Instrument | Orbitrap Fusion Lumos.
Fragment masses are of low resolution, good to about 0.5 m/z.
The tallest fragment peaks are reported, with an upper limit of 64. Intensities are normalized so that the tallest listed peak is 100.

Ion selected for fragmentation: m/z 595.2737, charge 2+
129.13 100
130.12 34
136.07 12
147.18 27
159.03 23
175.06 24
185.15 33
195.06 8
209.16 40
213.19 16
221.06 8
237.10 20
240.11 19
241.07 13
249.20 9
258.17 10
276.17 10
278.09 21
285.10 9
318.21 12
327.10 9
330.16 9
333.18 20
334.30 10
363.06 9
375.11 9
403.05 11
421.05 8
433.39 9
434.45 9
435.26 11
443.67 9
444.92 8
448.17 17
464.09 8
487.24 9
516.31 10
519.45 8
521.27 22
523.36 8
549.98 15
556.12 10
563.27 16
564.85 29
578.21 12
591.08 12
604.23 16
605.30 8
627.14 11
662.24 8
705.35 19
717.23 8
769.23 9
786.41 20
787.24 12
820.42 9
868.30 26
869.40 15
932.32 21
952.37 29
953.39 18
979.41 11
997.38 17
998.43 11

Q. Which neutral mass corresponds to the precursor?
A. From (m/z − 1.00728) × 2 we get 1188.533 Da.

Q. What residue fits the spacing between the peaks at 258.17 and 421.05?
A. The gap amounts to 162.88; the matching residue is tyrosine (Y) at residue mass 163.06.

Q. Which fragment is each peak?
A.
y(1) +K 147.18
y(2) +M 278.09
y(3) +W 464.09
y(4) +G 521.27
y(6) +TM[+15.9949] 769.23
y(7) +Y 932.32
b(2) +KE 258.17
b(3) +Y 421.05
y(1)-H2O 129.13
b(2)-H2O 240.11
b(3)-H2O 403.05
imm Y 136.07
imm W 159.03

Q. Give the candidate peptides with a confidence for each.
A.
1) KEYTM[+15.9949]GWMK | almost certain